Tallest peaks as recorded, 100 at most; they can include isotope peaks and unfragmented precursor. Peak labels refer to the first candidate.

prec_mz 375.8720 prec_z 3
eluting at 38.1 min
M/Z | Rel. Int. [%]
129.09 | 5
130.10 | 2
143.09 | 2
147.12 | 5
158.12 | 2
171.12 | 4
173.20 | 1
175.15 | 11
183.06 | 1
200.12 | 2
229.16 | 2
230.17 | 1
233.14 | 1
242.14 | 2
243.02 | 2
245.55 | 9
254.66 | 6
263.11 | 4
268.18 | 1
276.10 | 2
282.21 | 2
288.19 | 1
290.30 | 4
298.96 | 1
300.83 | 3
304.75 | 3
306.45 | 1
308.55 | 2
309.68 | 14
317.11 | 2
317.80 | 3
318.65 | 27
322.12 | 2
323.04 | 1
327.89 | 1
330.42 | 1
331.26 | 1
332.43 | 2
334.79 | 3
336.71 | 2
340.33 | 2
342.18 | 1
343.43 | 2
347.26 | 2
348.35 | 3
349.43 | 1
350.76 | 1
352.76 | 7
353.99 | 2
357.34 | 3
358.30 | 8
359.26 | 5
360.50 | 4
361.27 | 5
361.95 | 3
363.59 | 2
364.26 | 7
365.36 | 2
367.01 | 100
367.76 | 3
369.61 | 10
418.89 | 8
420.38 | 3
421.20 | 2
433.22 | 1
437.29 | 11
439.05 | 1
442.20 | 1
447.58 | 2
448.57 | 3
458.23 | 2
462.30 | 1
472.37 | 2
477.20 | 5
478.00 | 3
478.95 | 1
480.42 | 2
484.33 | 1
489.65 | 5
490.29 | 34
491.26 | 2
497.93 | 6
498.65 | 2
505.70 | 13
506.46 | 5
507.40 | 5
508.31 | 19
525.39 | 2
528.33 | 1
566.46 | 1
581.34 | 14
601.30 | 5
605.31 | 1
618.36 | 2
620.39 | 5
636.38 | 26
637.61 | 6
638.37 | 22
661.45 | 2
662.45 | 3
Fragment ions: y_1 = 175.15, y_4 = 490.29, b_4 = 437.29, b_5 = 508.31, b_6 = 636.38, b_6^2 = 318.65, y_4^2 or b_5-H2O^2 = 245.55, y_5^2 or b_6-H2O^2 = 309.68, y_4 M+1 = 491.26
Shortlist: {"HVSIAQLSDR": "95%"}
PTMs: none
Chemical formula: C47H80N16O16
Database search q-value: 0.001
Source protein: Aspartate aminotransferase (aspB, P53001)
Position in protein: 215-224
Organism: Bacillus subtilis
Precursor neutral mass: 1124.594 Da
Order not fixed by the main ion series: H1-I4, L7-D9

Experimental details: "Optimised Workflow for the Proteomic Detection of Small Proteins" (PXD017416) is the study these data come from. The sample originates from Bacillus subtilis subsp. subtilis str. 168. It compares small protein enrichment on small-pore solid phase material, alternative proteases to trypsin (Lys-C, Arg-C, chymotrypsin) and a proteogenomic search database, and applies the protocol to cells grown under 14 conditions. Sample details: strain: 168 trp+; material: cells; extract: trypsin digest; method: LTQ Orbitrap Elite, CID. Enzymatic digestion was performed using trypsin. The fragmentation method was CID. Fragment masses are of low resolution, good to about 0.5 m/z.